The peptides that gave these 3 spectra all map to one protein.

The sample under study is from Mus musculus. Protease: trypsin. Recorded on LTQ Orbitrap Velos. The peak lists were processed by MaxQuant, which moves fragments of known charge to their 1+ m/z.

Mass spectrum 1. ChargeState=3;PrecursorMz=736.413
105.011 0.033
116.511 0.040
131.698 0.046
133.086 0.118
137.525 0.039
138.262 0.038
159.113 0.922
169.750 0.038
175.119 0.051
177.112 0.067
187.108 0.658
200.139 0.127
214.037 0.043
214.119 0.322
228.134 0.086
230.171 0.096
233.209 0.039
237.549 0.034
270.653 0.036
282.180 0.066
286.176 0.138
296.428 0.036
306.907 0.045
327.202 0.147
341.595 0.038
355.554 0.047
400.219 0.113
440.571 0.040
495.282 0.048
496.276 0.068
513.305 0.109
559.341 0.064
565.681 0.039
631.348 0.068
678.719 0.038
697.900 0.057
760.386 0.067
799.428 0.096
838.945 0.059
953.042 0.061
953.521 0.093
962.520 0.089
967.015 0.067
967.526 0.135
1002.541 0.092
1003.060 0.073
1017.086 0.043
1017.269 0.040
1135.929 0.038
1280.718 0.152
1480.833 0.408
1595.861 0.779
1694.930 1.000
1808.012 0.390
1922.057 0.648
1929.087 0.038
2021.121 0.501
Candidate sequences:
* SVVNLVDSIYK(tmt)EQLNTR (0.99)
Peak labels: 175.119 is y1, 631.348 is y5, 1280.718 is y8, 1480.833 is y10, 1595.861 is y11, 1694.930 is y12, 1808.012 is y13, 1922.057 is y14, 2021.121 is y15, 187.108 is b2, 286.176 is b3, 400.219 is b4, 513.305 is b5, 496.276 is b5-NH3, 159.113 is a2, 200.139 is NL-CO internal, 214.119 is VN internal, 228.134 is NL internal, 327.202 is VNL internal, 230.171 is cleaved tag

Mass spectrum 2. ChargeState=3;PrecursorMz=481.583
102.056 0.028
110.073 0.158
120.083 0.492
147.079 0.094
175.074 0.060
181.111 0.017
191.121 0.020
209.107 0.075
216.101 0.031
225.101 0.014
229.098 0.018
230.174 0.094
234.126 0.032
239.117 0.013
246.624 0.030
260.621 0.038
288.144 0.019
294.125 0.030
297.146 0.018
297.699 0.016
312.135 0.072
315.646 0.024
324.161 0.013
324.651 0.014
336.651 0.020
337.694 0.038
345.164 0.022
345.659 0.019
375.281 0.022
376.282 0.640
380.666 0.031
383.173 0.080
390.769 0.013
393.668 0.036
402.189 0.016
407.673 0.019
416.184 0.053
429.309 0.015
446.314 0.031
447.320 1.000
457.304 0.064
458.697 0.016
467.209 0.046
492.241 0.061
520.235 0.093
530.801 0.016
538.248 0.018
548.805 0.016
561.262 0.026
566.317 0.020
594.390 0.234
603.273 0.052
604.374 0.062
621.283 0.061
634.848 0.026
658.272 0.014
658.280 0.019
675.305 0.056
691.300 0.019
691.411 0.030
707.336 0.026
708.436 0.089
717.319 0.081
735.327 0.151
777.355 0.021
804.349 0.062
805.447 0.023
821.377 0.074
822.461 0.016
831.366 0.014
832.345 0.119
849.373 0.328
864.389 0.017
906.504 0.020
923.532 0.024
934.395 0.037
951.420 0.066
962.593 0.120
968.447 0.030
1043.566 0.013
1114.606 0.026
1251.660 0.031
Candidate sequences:
* SSHAHTNNFAK(tmt) (0.99)
Peak labels: 376.282 is y1, 447.320 is y2, 594.390 is y3, 297.699 is y3²⁺, 708.436 is y4, 923.532 is y6, 530.801 is y7²⁺, 566.317 is y8²⁺, 634.848 is y9²⁺, 175.074 is b2, 312.135 is b3, 383.173 is b4, 520.235 is b5, 260.621 is b5²⁺, 621.283 is b6, 735.327 is b7, 849.373 is b8, 429.309 is y2-H2O, 691.411 is y4-NH3, 805.447 is y5-NH3, 906.504 is y6-NH3, 1043.566 is y7-NH3, 1114.606 is y8-NH3, 1251.660 is y9-NH3, 294.125 is b3-H2O, 603.273 is b6-H2O, 717.319 is b7-H2O, 831.366 is b8-H2O, 832.345 is b8-NH3, 416.184 is b8-H2O²⁺, 147.079 is a2, 492.241 is a5, 707.336 is a7, 821.377 is a8, 181.111 is HA-CO internal, 209.107 is HA internal, 216.101 is TN internal, 225.101 is SH internal, 229.098 is NN internal, 239.117 is HT internal, 467.209 is HTNN internal, 110.073 is imm(H), 120.083 is imm(F), 230.174 is cleaved tag

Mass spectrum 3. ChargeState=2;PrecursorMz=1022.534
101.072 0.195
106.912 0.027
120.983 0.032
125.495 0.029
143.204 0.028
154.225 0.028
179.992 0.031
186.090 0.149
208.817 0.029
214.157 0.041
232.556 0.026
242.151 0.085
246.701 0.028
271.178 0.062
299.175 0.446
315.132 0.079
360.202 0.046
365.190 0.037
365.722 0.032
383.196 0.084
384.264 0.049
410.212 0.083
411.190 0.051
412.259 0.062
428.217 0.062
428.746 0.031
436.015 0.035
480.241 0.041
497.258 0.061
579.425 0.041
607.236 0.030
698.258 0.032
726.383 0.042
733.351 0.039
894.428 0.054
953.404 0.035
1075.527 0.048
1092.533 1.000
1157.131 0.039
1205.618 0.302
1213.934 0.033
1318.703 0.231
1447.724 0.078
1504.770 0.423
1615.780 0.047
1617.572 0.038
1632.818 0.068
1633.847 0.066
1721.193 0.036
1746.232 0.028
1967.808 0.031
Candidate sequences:
* IGQLQGEIIPTSFYHQGR (0.99)
Peak labels: 360.202 is y3, 497.258 is y4, 894.428 is y7, 1092.533 is y9, 1205.618 is y10, 1318.703 is y11, 1504.770 is y13, 1632.818 is y14, 299.175 is b3, 412.259 is b4, 726.383 is b7, 480.241 is y4-NH3, 1615.780 is y14-NH3, 271.178 is a3, 384.264 is a4, 186.090 is GQ internal, 214.157 is QL-CO internal, 242.151 is QL internal, 315.132 is QGE internal, 428.217 is LQGE internal, 101.072 is imm(Q)

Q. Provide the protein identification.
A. Disintegrin and metalloproteinase domain-containing protein 23 (Adam23, Q9R1V7).

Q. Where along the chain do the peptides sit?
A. SSHAHTNNFAK (314-324), SVVNLVDSIYKEQLNTR (325-341), IGQLQGEIIPTSFYHQGR (668-685).

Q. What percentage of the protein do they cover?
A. Covered: 46 of 829 residues = 6%.